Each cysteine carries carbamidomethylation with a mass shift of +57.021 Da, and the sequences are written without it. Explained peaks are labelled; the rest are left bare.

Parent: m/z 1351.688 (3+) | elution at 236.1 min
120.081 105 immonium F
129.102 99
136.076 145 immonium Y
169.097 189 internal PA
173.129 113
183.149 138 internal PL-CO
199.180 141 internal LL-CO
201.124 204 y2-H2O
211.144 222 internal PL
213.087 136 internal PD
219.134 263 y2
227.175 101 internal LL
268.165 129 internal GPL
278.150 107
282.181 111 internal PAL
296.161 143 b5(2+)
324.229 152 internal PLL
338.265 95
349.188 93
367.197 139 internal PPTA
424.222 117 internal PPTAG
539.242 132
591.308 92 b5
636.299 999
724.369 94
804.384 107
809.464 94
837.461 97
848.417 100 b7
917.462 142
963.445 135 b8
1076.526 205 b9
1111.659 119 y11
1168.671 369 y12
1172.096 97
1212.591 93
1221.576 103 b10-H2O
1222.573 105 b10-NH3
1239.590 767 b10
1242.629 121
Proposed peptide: KSDLFQEDLYPPTAGPDPALTAEEWLGGRDAGPLLISL (60%)
Observed mass: 4052.042 Da

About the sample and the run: The sample under study is from Homo sapiens. Experimental condition: material: peripheral blood mononuclear cells; treatment: inflammatory stimulation; extract: nuclear proteins; method: Q Exactive LC-MS/MS. Peptide fragmentation: HCD.